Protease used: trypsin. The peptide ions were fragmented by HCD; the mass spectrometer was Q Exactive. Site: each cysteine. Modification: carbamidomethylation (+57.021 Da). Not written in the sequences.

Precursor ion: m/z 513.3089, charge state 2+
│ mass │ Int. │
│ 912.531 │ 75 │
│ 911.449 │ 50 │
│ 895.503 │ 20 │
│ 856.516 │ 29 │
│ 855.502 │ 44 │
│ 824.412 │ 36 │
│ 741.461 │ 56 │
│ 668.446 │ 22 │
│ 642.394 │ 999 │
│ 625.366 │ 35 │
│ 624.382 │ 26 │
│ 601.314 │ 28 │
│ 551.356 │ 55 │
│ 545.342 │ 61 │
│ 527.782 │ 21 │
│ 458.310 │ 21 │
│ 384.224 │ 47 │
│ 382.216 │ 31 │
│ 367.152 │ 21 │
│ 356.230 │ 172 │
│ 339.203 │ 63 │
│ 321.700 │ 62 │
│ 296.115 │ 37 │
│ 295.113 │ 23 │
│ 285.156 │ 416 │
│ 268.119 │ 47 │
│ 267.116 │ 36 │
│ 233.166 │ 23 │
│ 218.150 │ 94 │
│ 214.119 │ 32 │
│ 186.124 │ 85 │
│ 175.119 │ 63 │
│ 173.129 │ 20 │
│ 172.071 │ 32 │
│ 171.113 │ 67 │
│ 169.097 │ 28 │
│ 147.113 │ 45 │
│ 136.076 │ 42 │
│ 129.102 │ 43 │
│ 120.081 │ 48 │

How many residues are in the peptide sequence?
10 amino acid residues.

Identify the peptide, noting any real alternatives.
LGNVPSGILR - almost certain, 99%

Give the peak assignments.
y6: 642.394
b3: 285.156
a4: 356.230
internal NV-CO: 186.124
y9: 912.531
b2: 171.113
y1: 175.119
y6(2+): 321.700
y5: 545.342
y7: 741.461
b4: 384.224
y8: 855.502
y6-NH3: 625.366
internal NV: 214.119
internal GN: 172.071
y6-H2O: 624.382
y4: 458.310
y9-NH3: 895.503

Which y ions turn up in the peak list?
y1, y4, y5, y6, y7, y8 and y9.

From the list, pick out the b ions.
b2, b3 and b4.